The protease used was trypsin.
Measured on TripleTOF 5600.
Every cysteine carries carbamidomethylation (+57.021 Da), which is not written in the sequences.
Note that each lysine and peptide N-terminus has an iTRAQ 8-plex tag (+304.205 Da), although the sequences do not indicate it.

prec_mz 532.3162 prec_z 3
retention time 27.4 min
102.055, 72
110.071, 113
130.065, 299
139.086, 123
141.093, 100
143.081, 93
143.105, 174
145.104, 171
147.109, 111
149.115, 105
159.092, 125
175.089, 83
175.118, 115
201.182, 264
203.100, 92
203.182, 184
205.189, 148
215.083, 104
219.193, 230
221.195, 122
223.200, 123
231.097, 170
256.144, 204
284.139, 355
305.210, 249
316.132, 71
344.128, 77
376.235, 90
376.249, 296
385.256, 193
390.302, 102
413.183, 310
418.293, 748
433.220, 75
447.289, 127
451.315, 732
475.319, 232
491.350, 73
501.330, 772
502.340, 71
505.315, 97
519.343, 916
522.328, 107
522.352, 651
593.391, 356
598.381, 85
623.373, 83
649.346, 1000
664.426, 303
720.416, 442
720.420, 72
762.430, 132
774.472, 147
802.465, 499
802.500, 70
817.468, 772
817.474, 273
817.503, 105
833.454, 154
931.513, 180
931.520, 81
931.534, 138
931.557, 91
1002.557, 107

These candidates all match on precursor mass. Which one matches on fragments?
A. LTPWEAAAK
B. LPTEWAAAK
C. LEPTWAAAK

Answer: A

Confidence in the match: 0.99
Assigned peaks: 451.32 -> y1, 522.35 -> y2, 593.39 -> y3, 664.43 -> y4, 418.29 -> b1, 519.34 -> b2, 802.47 -> b4, 931.52 -> b5, 1002.56 -> b6, 501.33 -> b2-H2O, 598.38 -> b3-H2O, 390.30 -> a1, 491.35 -> a2, 774.47 -> a4, 413.18 -> int PWE, 102.06 -> imm. E, 159.09 -> imm. W, 305.21 -> cleaved tag